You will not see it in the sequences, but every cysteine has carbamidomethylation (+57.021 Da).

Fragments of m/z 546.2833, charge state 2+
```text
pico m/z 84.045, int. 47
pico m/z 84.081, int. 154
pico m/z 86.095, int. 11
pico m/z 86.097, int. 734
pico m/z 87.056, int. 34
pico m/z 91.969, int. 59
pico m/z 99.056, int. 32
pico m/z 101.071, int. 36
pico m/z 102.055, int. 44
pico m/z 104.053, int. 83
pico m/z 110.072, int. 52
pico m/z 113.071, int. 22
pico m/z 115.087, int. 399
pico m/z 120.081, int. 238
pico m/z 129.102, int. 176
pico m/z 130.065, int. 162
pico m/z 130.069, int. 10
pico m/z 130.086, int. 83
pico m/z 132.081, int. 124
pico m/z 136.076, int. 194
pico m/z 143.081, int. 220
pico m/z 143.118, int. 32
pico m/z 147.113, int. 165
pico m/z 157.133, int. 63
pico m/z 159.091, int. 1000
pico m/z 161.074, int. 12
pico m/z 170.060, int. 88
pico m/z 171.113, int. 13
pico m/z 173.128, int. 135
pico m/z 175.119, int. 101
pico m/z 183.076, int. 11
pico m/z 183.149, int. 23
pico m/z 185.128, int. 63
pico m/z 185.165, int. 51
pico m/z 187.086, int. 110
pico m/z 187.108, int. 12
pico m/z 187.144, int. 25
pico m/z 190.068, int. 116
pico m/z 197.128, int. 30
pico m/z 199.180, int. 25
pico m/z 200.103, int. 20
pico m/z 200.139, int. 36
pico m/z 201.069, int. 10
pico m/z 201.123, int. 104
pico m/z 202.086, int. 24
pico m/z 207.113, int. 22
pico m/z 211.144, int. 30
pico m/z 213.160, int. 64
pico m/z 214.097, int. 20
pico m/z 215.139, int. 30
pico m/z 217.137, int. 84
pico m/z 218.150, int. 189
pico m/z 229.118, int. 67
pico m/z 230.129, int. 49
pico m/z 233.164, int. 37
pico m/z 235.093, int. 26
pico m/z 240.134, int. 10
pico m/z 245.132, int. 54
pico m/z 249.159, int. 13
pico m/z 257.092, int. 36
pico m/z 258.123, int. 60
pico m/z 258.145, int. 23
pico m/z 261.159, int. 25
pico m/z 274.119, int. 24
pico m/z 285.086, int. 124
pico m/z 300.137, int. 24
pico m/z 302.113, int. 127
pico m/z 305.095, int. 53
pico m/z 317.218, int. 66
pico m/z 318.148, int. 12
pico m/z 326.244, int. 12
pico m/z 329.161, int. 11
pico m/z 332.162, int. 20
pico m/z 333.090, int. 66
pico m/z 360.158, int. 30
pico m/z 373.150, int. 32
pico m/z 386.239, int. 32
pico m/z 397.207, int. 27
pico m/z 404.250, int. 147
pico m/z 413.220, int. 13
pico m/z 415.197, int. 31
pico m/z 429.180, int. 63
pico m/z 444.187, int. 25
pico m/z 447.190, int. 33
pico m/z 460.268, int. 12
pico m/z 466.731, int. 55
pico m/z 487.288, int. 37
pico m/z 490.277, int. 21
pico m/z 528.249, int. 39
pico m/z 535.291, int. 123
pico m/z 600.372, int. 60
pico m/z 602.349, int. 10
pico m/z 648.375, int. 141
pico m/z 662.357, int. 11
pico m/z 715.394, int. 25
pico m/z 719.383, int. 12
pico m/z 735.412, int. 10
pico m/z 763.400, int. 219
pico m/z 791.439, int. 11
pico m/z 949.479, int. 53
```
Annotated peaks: {"84.081": "imm K-NH3", "86.097": "imm L/I", "104.053": "imm M", "115.087": "a_2", "129.102": "y_1-H2O", "130.086": "y_1-NH3", "143.081": "b_2", "143.118": "internal VA-CO", "147.113": "y_1", "159.091": "imm W", "171.113": "internal VA", "187.108": "internal SV", "200.139": "y_2-H2O", "201.123": "y_2-NH3", "217.137": "internal LM-CO", "218.150": "y_2", "229.118": "internal DL", "230.129": "internal AW-CO", "240.134": "internal SVA-H2O", "245.132": "internal LM", "258.123": "internal AW", "258.145": "internal SVA", "274.119": "internal WD-CO", "300.137": "internal MSV-H2O", "302.113": "internal WD", "317.218": "y_3", "318.148": "internal MSV", "329.161": "b_3", "332.162": "internal LMS", "360.158": "internal DLM", "373.150": "internal AWD", "386.239": "y_4-H2O", "404.250": "y_4", "415.197": "internal WDL", "444.187": "b_4", "447.190": "internal DLMS", "466.731": "y_8-NH3 2+", "535.291": "y_5", "648.375": "y_6", "763.400": "y_7", "949.479": "y_8"}
Peptide: AAWDLMSVAK [0.99]
Mods: none; Elemental formula: C49H78N12O14S; Precursor mass error: +3.6 ppm; Cleavages seen: 8 of 9

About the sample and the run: Digested with trypsin. Instrument: Q Exactive; fragmentation: HCD.